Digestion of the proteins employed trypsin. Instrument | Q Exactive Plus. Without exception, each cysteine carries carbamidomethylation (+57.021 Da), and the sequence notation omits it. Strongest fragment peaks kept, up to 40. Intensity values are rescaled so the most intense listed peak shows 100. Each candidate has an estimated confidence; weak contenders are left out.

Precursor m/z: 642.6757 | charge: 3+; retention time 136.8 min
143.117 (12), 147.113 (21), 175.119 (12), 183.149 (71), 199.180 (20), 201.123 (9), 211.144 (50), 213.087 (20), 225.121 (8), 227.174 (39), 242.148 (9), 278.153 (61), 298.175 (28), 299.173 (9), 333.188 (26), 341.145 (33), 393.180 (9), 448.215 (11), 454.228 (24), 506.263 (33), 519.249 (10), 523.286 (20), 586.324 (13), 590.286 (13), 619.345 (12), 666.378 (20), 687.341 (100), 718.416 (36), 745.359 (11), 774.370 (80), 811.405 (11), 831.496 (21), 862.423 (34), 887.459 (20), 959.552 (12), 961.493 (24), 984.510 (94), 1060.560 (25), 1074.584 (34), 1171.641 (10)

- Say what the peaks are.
  175.119 y1, 225.121 b2-NH3, 242.148 b2, 298.175 internal PLS, 299.173 internal LAN, 333.188 y3, 448.215 y4, 519.249 y5, 523.286 b5-NH3, 590.286 y6, 687.341 y7, 774.370 y8, 811.405 b8-H2O, 887.459 y9, 984.510 y10

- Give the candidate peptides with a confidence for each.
  QLANITMGLPLSPAADSAR, secure

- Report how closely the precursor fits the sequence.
  The mass error is +0.6 ppm, as the calculated m/z is 642.6753.

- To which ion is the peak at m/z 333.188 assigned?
  mz=333.188; ion=y3; description=the last 3 residues (SAR), charge 1+

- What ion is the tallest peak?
  Peak m/z 687.341 -> y7: the last 7 residues (PAADSAR), charge 1+.

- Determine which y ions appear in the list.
  y1, y3, y4, y5, y6, y7, y8, y9 and y10.